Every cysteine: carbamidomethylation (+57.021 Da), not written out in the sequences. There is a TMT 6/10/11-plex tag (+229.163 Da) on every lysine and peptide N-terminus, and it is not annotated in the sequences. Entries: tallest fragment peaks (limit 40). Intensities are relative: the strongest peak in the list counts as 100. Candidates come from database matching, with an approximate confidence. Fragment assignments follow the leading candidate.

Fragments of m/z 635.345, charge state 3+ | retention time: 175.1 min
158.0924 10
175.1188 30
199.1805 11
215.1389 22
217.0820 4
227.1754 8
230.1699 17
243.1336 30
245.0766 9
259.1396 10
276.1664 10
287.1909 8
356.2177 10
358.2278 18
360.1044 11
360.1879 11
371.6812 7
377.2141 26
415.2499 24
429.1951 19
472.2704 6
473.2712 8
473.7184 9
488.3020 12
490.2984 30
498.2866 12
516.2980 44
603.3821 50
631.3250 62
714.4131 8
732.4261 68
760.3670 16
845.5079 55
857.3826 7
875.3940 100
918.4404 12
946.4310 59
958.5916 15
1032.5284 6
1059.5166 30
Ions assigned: y1 = 175.12; y2 = 276.17; y3 = 377.21; y4 = 490.30; y5 = 603.38; y6 = 732.43; y7 = 845.51; y8 = 958.59; b1 = 287.19; b2 = 358.23; b3 = 415.25; b4 = 516.30; b5 = 631.33; b6 = 760.37; b7 = 875.39; b8 = 946.43; b9 = 1059.52; y1-NH3 = 158.09; y2-NH3 = 259.14; y3-NH3 = 360.19; y4-NH3 = 473.27; y6-H2O = 714.41; b4-H2O = 498.29; b7-H2O = 857.38; a4 = 488.30; a8 = 918.44; LI-CO internal = 199.18; LT internal = 215.14; TN[+0.9840] internal = 217.08; LI internal = 227.18; IE internal = 243.13; N[+0.9840]E internal = 245.08; LIE internal = 356.22; N[+0.9840]ED internal = 360.10; EDAL internal = 429.20; tag ion = 230.17
Match: GAGTN[+0.9840]EDALIEILTTR (confidence 0.99)
Modifications: deamidation on N5 | Calculated monoisotopic mass: 1903.0101 Da | Intensity explained: 97% | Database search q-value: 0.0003 | Protein's organism: Homo sapiens | Precursor neutral mass: 1903.013 Da | Order not fixed by the main ion series: none

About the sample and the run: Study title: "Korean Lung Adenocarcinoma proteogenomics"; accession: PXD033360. Biological source: Homo sapiens. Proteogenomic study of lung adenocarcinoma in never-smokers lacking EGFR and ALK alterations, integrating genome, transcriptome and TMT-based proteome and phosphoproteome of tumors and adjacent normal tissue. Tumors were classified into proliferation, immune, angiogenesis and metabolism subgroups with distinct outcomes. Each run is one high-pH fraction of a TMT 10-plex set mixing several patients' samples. Sample conditions: material: lung tissue; clinical group: never-smoker lung adenocarcinoma without EGFR or ALK alteration; extract: tryptic peptides, high-pH reversed-phase fraction, global proteome; fraction: 2. The protein sample was treated with trypsin for digestion. Fragmentation by HCD; spectra measured on Q Exactive.